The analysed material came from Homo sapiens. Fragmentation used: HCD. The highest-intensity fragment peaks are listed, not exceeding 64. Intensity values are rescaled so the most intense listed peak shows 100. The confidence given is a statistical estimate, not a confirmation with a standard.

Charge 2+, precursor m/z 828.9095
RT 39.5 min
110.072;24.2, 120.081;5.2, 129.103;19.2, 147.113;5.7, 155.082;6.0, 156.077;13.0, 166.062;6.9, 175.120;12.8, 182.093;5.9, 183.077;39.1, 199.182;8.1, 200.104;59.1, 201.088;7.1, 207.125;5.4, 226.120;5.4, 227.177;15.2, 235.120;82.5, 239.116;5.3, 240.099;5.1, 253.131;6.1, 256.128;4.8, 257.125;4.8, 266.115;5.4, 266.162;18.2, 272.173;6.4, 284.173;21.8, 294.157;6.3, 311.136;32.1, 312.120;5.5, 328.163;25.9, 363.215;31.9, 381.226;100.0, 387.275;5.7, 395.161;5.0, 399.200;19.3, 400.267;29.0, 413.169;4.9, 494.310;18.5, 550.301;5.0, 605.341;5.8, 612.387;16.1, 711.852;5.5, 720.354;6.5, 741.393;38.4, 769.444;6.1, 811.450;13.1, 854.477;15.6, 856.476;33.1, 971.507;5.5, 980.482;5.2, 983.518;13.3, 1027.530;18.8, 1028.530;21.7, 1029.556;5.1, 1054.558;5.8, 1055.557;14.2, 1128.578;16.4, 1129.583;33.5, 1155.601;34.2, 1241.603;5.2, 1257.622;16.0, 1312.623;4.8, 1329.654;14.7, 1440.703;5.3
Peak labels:
147.113,y1 +K
284.173,y2 +H
381.226,y3 +P
494.310,y4 +L
769.444,y6 +FQ
856.476,y7 +S
971.507,y8 +N[Deamidated]
1028.530,y9 +G
1129.583,y10 +T
1329.654,y12 +AE
200.104,b2 +AQ
328.163,b3 +Q
399.200,b4 +A
129.103,y1-H2O
266.162,y2-H2O
363.215,y3-H2O
605.341,y5-NH3
1241.603,y11-NH3
1312.623,y12-NH3
1440.703,y13-NH3
720.354,y13-H2O++
182.093,b2-H2O
183.077,b2-NH3
311.136,b3-NH3
201.088,internal AE
207.125,internal PH-CO
235.120,internal PH
257.125,internal QQ
110.072,immonium H
120.081,immonium F
Top hit: AQQAETGN[Deamidated]SFQLPHK (85%); or AQQAETGNSFQLPHK via the M+1 peak (5%)
Monoisotopic mass: 1655.7903 Da; Bonds covered: 12 of 14; Protein's organism: Homo sapiens; Order not fixed by the main ion series: A1-Q2, F10-Q11